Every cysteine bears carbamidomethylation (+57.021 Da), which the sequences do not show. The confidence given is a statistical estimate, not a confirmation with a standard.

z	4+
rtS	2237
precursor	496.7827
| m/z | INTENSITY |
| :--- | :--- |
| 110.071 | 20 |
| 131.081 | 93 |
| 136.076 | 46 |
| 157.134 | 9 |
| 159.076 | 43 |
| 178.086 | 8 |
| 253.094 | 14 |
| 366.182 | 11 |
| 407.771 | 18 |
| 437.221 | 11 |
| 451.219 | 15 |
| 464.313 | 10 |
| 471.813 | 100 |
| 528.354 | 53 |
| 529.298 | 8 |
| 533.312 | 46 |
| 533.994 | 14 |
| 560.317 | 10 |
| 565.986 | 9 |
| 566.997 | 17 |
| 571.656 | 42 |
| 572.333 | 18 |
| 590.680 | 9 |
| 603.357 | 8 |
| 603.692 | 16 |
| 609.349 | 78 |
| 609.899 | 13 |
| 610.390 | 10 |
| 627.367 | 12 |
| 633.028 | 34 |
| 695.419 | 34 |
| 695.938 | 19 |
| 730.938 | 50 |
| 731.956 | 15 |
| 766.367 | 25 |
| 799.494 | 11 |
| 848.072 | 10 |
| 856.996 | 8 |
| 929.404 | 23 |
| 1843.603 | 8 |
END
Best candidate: SAIDHAGNYIGISLRIRK
Conf.: 99%
Runners-up: -
Mods: none; Share of listed intensity explained: 68%; Protein match: DnaJ homolog subfamily C member 13 (DNAJC13, O75165); Species: Homo sapiens
Peak annotations:
| m/z | ion |
|---|---|
| 110.071 | immonium H |
| 131.081 | a2 |
| 136.076 | immonium Y |
| 159.076 | b2 |
| 253.094 | internal DH |
| 471.813 | y8++ |
| 528.354 | y9++ |
| 533.312 | y14+++ |
| 571.656 | y15+++ |
| 609.349 | y16+++ |
| 633.028 | y17+++ |
| 695.419 | y12++ |
| 730.938 | y13++ |
| 929.404 | b9 |

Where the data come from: Biological source: Homo sapiens. The proteins had been digested by trypsin. Fragmentation used: HCD.